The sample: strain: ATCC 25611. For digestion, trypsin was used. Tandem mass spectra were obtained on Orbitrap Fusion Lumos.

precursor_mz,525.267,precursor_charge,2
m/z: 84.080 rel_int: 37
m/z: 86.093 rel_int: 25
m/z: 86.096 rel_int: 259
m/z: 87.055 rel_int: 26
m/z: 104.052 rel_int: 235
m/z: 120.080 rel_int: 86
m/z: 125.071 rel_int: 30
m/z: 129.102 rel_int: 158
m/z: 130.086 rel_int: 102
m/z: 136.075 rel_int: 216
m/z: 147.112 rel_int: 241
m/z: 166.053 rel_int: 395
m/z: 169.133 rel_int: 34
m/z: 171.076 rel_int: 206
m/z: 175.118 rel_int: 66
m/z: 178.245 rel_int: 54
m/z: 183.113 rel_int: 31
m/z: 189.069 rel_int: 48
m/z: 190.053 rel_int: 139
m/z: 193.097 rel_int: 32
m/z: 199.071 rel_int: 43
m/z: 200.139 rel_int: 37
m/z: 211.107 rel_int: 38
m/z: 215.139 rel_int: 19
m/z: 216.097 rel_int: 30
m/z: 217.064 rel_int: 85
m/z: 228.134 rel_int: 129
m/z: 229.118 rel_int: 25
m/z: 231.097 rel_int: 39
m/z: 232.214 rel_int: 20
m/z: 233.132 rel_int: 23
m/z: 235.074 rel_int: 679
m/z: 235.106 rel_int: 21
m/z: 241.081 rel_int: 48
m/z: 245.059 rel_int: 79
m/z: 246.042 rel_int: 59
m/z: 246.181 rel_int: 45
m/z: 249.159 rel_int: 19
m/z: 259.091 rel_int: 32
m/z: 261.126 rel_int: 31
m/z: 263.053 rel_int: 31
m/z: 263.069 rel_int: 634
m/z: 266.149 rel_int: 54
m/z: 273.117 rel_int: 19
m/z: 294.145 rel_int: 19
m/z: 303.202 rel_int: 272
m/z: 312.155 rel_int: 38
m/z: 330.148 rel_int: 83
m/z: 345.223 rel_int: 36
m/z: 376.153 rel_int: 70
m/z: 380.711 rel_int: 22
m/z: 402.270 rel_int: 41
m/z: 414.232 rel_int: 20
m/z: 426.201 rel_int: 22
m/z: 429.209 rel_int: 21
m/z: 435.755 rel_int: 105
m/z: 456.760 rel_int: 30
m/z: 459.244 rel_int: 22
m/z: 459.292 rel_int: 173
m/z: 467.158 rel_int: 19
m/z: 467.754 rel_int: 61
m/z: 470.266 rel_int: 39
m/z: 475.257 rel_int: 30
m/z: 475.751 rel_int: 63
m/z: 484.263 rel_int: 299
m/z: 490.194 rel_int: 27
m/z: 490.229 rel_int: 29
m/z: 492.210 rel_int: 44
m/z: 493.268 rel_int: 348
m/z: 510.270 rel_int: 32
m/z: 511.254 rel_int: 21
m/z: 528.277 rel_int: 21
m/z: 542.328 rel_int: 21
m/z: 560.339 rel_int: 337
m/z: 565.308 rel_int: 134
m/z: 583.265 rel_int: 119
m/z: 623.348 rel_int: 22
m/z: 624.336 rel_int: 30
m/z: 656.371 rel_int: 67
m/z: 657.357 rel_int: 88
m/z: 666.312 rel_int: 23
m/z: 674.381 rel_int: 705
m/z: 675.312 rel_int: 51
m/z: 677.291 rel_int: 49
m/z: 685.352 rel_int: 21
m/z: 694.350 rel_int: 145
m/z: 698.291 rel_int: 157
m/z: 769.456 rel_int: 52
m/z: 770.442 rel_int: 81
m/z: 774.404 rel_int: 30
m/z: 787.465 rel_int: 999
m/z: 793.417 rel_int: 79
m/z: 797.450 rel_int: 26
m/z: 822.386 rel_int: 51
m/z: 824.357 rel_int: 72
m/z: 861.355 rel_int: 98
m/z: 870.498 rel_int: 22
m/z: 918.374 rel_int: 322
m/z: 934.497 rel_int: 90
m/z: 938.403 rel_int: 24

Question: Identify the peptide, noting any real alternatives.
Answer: N[Deamidated]M[Oxidation]LNTGVGVK, probability 0.99

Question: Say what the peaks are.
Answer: 147.112: y1, 246.181: y2, 303.202: y3, 402.270: y4, 459.292: y5, 560.339: y6, 674.381: y7, 787.465: y8, 934.497: y9, 467.754: y9^2+, 263.069: b2, 376.153: b3, 490.194: b4, 129.102: y1-H2O, 130.086: y1-NH3, 542.328: y6-H2O, 656.371: y7-H2O, 657.357: y7-NH3, 769.456: y8-H2O, 770.442: y8-NH3, 870.498: y9-CH4SO, 435.755: y9-CH4SO^2+, 459.244: y9-NH3^2+, 199.071: b2-CH4SO, 245.059: b2-H2O, 246.042: b2-NH3, 312.155: b3-CH4SO, 235.074: a2, 493.268: precursor-CH4SO^2+, 200.139: int LN-CO, 216.097: int NT, 228.134: int LN, 233.132: int M[Oxidation]L-CO, 261.126: int M[Oxidation]L, 273.117: int NTG, 84.080: imm K-NH3, 86.096: imm L/I, 87.055: imm N, 104.052: imm M

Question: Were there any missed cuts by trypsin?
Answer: There are none.

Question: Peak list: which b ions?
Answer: b2, b3 and b4.

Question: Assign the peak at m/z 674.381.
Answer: That peak, m/z 674.381, is y7: the last 7 residues (NTGVGVK), charge 1+.

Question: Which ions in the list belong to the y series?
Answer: y1, y2, y3, y4, y5, y6, y7, y8 and y9.